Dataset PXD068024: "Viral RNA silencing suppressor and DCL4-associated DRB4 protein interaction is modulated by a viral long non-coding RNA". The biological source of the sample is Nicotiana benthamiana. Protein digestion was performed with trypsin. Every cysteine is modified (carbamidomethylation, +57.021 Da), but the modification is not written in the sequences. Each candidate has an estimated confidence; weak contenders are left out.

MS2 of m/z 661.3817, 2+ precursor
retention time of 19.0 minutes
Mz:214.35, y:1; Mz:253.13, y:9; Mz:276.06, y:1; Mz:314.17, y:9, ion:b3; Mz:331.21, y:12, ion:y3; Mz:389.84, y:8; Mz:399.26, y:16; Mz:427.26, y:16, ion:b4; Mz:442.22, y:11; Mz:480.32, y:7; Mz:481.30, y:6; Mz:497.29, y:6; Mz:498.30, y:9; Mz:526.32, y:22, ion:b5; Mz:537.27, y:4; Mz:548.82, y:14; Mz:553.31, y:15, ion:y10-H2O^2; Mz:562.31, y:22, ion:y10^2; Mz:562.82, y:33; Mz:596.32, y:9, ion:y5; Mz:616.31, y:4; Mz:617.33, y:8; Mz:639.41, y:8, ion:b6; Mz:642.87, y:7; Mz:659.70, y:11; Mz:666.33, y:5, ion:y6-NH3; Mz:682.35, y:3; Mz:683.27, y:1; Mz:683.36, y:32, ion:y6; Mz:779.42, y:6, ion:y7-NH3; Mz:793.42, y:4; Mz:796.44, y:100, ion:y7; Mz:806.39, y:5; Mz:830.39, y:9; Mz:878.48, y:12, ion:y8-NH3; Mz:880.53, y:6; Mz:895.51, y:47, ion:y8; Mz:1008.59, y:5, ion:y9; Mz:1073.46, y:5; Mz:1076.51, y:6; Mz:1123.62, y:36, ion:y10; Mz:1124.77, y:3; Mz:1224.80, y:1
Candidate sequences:
* VVDIVLSHQGVR [99%]
Mods: none | Mass error: -1.9 ppm | Matched intensity: 64% | Backbone bonds with an ion: 7 of 11 | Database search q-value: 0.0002 | Order not shown by the fragments: H8-Q9, G10-R12